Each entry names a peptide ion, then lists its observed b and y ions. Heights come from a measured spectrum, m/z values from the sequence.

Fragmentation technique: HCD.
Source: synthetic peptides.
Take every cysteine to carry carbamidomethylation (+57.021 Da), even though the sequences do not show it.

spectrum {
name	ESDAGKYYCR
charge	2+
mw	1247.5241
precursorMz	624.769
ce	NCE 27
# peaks
175.119; 120 y1
217.082; 55 b2
332.109; 224 b3
335.150; 107 y2
395.189; 63 y5²⁺
403.146; 93 b4
423.700; 128 y6²⁺
459.219; 675 y7²⁺
460.167; 71 b5
498.213; 387 y3
516.732; 416 y8²⁺
560.248; 511 y9²⁺
588.262; 61 b6
661.276; 999 y4
751.326; 110 b7
789.371; 206 y5
846.393; 640 y6
914.389; 16 b8
917.430; 214 y7
1032.457; 124 y8
1074.420; 16 b9
}

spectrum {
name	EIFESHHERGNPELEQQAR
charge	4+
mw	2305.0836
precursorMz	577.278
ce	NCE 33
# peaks
175.119; 225 y1
243.134; 157 b2
246.156; 252 y2
374.215; 501 y3
485.751; 79 y8²⁺
502.273; 952 y4
567.612; 114 y14³⁺
571.283; 50 y10²⁺
596.623; 211 y15³⁺
631.316; 828 y5
639.637; 124 y16³⁺
649.334; 48 y11²⁺
668.805; 69 b11²⁺
688.660; 999 y17³⁺
713.855; 96 y12²⁺
717.331; 88 b12²⁺
726.354; 74 y18³⁺
744.400; 710 y6
781.853; 341 b13²⁺
782.385; 474 y13²⁺
838.395; 65 b14²⁺
850.914; 60 y14²⁺
873.442; 53 y7
894.430; 200 y15²⁺
}

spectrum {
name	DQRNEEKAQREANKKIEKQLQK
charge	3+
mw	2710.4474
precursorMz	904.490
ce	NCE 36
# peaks
147.113; 303 y1
244.093; 154 b2
275.171; 746 y2
388.255; 984 y3
400.194; 249 b3
516.314; 557 y4
628.311; 217 b10²⁺
643.279; 246 b5
644.409; 342 y5
692.832; 155 b11²⁺
728.350; 95 b12²⁺
772.322; 309 b6
773.452; 217 y6
785.372; 328 b13²⁺
849.419; 604 b14²⁺
886.536; 219 y7
913.467; 844 b15²⁺
970.009; 367 b16²⁺
1034.530; 656 b17²⁺
1098.578; 999 b18²⁺
1162.607; 619 b19²⁺
1219.149; 363 b20²⁺
}

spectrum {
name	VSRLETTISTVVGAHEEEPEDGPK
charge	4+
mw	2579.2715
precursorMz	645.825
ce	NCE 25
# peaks
147.113; 78 y1
187.108; 27 b2
244.166; 42 y2
293.171; 30 b5²⁺
301.187; 177 y3
321.658; 29 y6²⁺
343.695; 29 b6²⁺
394.219; 114 b7²⁺
450.761; 82 b8²⁺
494.277; 68 b9²⁺
531.918; 31 y15³⁺
583.752; 60 y10²⁺
585.336; 144 b5
632.306; 151 y18³⁺
642.309; 233 y6
646.997; 41 b18³⁺
647.781; 424 y12²⁺
679.348; 40 b19³⁺
686.383; 101 b6
697.315; 971 y13²⁺
722.362; 44 b20³⁺
746.849; 476 y14²⁺
787.431; 464 b7
797.373; 471 y15²⁺
798.731; 193 y22³⁺
840.889; 999 y16²⁺
897.431; 110 y17²⁺
987.547; 40 b9
1029.437; 39 y9
1088.595; 54 b10
}